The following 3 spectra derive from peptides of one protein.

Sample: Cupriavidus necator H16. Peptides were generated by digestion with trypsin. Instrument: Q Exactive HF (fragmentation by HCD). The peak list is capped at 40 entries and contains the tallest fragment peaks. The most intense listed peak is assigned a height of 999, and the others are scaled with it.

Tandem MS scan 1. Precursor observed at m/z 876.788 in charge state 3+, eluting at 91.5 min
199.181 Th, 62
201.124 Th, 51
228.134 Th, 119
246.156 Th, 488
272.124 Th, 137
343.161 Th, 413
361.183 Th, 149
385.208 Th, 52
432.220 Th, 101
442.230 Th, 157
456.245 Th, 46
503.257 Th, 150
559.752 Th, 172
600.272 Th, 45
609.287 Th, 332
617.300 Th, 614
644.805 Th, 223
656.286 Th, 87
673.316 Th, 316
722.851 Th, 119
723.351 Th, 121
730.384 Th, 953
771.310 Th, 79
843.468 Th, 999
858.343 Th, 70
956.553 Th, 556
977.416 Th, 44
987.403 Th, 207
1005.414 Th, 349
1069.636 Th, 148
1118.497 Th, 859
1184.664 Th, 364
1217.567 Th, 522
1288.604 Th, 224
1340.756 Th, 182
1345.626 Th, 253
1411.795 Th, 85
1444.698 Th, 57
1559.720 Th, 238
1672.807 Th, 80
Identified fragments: 246.156 y2 +AR, 361.183 y3 +D, 432.220 y4 +A, 503.257 y5 +A, 617.300 y6 +N, 730.384 y7 +I, 843.468 y8 +L, 956.553 y9 +I, 1069.636 y10 +L, 1184.664 y11 +D, 1340.756 y13 +GV, 1411.795 y14 +A, 656.286 b5, 771.310 b6 +D, 858.343 b7 +S, 1005.414 b8 +F, 1118.497 b9 +I, 559.752 b9^2, 1217.567 b10 +V, 609.287 b10^2, 1288.604 b11 +A, 644.805 b11^2, 1345.626 b12 +G, 673.316 b12^2, 1444.698 b13 +V, 722.851 b13^2, 1559.720 b14 +D, 1672.807 b15 +L, 600.272 y6-NH3, 987.403 b8-H2O, 977.416 a8, 228.134 int(IN), 272.124 int(GVD), 343.161 int(AGVD), 385.208 int(GVDL), 723.351 b13^2 13C
Proposed sequence: (pyro)-QFM(ox)HIDSFIVAGVDLILINAADAR
Assignment confidence: 0.99
Next best: none found

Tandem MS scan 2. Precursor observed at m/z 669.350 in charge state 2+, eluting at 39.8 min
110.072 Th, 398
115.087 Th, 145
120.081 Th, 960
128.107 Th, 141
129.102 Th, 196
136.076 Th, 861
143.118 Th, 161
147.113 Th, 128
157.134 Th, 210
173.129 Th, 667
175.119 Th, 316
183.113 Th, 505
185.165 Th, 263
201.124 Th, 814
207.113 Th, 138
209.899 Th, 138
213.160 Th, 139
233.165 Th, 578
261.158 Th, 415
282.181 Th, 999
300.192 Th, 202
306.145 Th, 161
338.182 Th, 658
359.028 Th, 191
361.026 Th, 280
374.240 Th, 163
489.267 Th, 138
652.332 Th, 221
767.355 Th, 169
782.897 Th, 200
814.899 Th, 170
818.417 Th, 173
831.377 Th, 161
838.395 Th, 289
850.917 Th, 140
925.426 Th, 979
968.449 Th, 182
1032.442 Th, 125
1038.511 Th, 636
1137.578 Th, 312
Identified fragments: 147.113 y1 +K, 261.158 y2 +N, 374.240 y3 +L, 489.267 y4 +D, 652.332 y5 +Y, 767.355 y6 +D, 838.395 y7 +A, 925.426 y8 +S, 1038.511 y9 +L, 1137.578 y10 +V, 201.124 b2 +VT, 300.192 b3 +V, 129.102 y1-H2O, 183.113 b2-H2O, 282.181 b3-H2O, 173.129 a2, 185.165 int(VL-CO), 213.160 int(VL), 136.076 imm. Y
Proposed sequence: VTVLSADYDLNK
Assignment confidence: 0.99
Next best: none found

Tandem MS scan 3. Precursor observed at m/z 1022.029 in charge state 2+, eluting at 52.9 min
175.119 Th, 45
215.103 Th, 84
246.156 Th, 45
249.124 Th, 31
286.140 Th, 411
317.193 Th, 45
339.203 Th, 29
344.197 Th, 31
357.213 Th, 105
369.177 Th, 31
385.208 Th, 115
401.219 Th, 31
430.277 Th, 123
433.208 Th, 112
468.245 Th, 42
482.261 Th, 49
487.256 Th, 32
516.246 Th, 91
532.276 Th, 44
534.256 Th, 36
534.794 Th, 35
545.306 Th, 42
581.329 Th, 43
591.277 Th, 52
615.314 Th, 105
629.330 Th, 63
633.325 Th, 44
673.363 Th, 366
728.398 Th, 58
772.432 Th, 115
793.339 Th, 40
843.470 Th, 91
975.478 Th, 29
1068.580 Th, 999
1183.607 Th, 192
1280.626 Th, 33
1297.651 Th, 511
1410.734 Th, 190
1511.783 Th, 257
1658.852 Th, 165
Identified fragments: 175.119 y1 +R, 246.156 y2 +A, 317.193 y3 +A, 430.277 y4 +L, 545.306 y5 +D, 673.363 y7 +GA, 772.432 y8 +V, 843.470 y9 +A, 1068.580 y11 +PQ, 534.794 y11^2, 1183.607 y12 +D, 1297.651 y13 +N, 1410.734 y14 +I, 1511.783 y15 +T, 1658.852 y16 +F, 215.103 b2 +VD, 286.140 b3 +A, 385.208 b4 +V, 532.276 b5 +F, 633.325 b6 +T, 975.478 b9 +IND, 1280.626 y13-NH3, 615.314 b6-H2O, 728.398 b7-H2O, 357.213 a4, 249.124 int(FT), 433.208 int(DAVF)
Proposed sequence: VDAVFTINDPQAVGADLAAR
Assignment confidence: 0.99
Next best: none found

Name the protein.
ABC transporter (frcB, Q0K137).

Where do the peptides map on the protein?
VTVLSADYDLNK (78-89), QFMHIDSFIVAGVDLILINAADAR (90-113), VDAVFTINDPQAVGADLAAR (226-245).

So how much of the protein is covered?
56 out of 328 residues (17%).